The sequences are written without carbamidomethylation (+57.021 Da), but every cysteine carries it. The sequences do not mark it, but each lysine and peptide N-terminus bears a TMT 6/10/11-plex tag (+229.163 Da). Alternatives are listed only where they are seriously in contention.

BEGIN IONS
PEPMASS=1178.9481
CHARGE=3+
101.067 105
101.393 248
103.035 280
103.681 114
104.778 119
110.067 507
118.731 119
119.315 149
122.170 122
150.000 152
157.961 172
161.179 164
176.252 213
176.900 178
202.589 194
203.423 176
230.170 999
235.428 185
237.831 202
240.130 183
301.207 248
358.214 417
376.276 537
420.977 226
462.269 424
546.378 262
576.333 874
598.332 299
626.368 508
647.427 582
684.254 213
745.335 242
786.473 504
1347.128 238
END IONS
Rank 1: QFAPIHAEAPEFM[Oxidation]EM[Oxidation]SVEQEILVTGIK
Reliability: 60%
Not ruled out: none found
Precursor neutral mass: 3533.822 Da
Fragment assignments: [(376.276, "y1"), (546.378, "y3"), (647.427, "y4"), (576.333, "b3"), (786.473, "b5"), (462.269, "b6++"), (230.170, "whole tag")]

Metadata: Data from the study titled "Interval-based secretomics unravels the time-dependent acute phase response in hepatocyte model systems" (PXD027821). Sample source (organism): Homo sapiens. The sample: material: secretome (cell culture supernatant). The peptides come from proteins digested with trypsin. Spectra from Q Exactive.